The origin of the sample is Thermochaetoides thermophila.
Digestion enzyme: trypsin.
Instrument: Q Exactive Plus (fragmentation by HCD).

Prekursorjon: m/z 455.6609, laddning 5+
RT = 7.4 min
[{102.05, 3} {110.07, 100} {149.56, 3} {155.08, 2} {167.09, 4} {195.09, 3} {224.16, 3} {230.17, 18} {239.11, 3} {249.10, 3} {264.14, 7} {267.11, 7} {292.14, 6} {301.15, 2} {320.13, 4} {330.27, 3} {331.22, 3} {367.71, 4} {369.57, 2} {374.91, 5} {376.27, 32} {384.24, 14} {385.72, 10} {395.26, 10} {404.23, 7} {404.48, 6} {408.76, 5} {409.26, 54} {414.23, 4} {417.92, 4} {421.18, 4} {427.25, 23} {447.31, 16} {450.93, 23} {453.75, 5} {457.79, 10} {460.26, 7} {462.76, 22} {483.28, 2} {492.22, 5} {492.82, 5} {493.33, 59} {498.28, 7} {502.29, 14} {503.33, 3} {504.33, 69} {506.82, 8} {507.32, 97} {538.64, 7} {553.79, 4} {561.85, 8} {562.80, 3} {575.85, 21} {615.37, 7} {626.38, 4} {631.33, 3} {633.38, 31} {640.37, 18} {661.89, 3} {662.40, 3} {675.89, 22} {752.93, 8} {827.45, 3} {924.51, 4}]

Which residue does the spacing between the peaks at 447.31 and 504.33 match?
Spacing 57.02 -> glycine (G), residue mass 57.02.

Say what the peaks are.
- y1 +K[TMT6plex], 376.27
- y2 +A, 447.31
- y2(2+), 224.16
- y3 +G, 504.33
- y4 +E, 633.38
- y5(2+) +H, 385.72
- y6 +G, 827.45
- y6(2+), 414.23
- y7 +P, 924.51
- y7(2+), 462.76
- y8(2+) +A, 498.28
- y9(2+) +E, 562.80
- y10(2+) +H, 631.33
- b1 +[TMT6plex]-T, 331.22
- b2 +E, 460.26
- b3(2+) +K[TMT6plex], 409.26
- b4(2+) +P, 457.79
- b5(2+) +V, 507.32
- b6(2+) +H, 575.85
- b6(3+), 384.24
- b7(2+) +E, 640.37
- b7(3+), 427.25
- b8(2+) +A, 675.89
- b8(3+), 450.93
- b9(3+) +P, 483.28
- b10(2+) +G, 752.93
- b10(3+), 502.29
- y4-H2O, 615.37
- y7-H2O(2+), 453.75
- y9-H2O(2+), 553.79
- int. PG, 155.08
- int. GH-CO, 167.09
- int. GH, 195.09
- int. HE-CO, 239.11
- int. HE-H2O, 249.10
- int. HE, 267.11
- int. PGH, 292.14
- int. PGHE, 421.18
- imm. E, 102.05
- imm. H, 110.07
- intact tag, 230.17

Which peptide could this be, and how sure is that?
  [TMT6plex]-TEK[TMT6plex]PVHEAPGHEGAK[TMT6plex] 99%